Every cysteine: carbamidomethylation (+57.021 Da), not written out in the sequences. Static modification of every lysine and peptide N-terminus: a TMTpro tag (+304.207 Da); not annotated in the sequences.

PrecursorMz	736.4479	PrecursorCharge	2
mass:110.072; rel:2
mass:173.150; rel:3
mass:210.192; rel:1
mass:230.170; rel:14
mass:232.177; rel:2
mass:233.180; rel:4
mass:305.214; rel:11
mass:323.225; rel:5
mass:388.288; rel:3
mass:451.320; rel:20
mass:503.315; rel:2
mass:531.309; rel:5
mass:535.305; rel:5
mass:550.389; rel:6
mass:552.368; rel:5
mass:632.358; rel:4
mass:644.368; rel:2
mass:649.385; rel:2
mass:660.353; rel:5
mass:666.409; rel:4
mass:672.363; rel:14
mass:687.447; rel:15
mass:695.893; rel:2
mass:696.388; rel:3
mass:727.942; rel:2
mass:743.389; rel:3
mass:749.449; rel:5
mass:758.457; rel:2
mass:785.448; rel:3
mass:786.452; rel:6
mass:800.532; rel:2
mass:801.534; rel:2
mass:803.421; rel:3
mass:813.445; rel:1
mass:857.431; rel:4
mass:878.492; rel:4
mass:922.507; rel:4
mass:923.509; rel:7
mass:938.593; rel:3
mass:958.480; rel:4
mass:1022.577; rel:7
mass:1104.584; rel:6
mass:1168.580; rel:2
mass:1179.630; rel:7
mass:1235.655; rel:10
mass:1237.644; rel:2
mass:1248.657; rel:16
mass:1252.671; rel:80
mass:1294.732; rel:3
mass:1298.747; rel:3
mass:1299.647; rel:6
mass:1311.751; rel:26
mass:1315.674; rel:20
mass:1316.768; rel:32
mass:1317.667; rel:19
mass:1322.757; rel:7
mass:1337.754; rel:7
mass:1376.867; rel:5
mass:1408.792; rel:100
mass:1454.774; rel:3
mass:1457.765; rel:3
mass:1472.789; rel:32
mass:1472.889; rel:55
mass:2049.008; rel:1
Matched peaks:
451.320 → y1
687.447 → y3
672.363 → b3
305.214 → whole tag
550.389 → y2
535.305 → b2
922.507 → b5
785.448 → b4
110.072 → H immonium
800.532 → y4
644.368 → a3
Top hit: TEHIHVK
P(correct): 0.90
Modifications: only the fixed ones | Monoisotopic mass: 1470.8804 Da | Precursor error: +0.6 ppm | Backbone bonds with an ion: 5 of 6 | From protein: Aspartyl/asparaginyl beta-hydroxylase isoform X1 (ASPH, A0A9F2NPF5) | Species: Python bivittatus | Stretches of unproven order: T1-E2

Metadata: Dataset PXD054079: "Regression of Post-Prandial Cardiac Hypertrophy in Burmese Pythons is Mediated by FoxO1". The sample was prepared from Python bivittatus. Experimental condition: material: heart ventricle tissue; mixed: pooled feeding timepoints (TMT multiplex). Protein cleavage by trypsin. The mass spectrometer was Q Exactive HF-X. The software merged each recognised isotope cluster into one peak at charge 1.